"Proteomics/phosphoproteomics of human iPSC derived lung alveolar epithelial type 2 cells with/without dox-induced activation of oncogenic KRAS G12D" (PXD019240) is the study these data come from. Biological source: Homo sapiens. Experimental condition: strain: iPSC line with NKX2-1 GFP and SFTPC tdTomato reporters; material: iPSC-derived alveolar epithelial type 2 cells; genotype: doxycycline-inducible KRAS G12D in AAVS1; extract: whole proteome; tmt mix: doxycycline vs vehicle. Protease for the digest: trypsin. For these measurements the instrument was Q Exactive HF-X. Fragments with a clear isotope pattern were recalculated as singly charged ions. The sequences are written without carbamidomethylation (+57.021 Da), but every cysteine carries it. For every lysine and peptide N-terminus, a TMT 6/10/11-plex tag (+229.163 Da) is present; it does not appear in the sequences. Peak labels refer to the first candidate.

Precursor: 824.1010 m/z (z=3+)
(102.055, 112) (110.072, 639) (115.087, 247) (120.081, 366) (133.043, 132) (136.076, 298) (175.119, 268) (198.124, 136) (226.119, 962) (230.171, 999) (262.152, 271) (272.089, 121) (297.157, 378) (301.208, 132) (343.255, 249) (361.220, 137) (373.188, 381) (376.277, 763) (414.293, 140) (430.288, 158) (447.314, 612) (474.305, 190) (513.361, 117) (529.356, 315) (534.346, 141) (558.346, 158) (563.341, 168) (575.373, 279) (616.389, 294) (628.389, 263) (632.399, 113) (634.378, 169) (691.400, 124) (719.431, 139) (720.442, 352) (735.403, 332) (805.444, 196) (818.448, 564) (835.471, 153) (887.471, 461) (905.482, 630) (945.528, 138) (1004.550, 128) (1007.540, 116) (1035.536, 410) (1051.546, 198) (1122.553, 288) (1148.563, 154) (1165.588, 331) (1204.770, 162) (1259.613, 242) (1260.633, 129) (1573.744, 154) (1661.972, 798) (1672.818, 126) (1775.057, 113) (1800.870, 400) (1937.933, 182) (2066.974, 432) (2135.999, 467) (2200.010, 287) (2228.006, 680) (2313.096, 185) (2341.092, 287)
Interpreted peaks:
| m/z | ion |
|---|---|
| 175.119 | y1 |
| 262.152 | y2 |
| 361.220 | y3 |
| 474.305 | y4 |
| 720.442 | y6 |
| 835.471 | y7 |
| 1051.546 | y9 |
| 1165.588 | y10 |
| 343.255 | b1 |
| 430.288 | b2 |
| 529.356 | b3 |
| 616.389 | b4 |
| 818.448 | b6 |
| 905.482 | b7 |
| 1004.550 | b8 |
| 1148.563 | y10-NH3 |
| 887.471 | b7-H2O |
| 102.055 | imm E |
| 120.081 | imm F |
| 230.171 | tag ion |
Peptide: ISVSSDSVSTLNSEDFVLVSR
Confidence: 0.99
PTMs: only the fixed ones
Formula: C103[13C]4H177N26[15N]O39
Monoisotopic mass: 2469.2802 Da
Bond coverage: 15 of 20
Protein's organism: Homo sapiens
Observed mass: 2469.281 Da
Order not fixed by the main ion series: S5-D6, S9-L11, S13-E14, F16-V17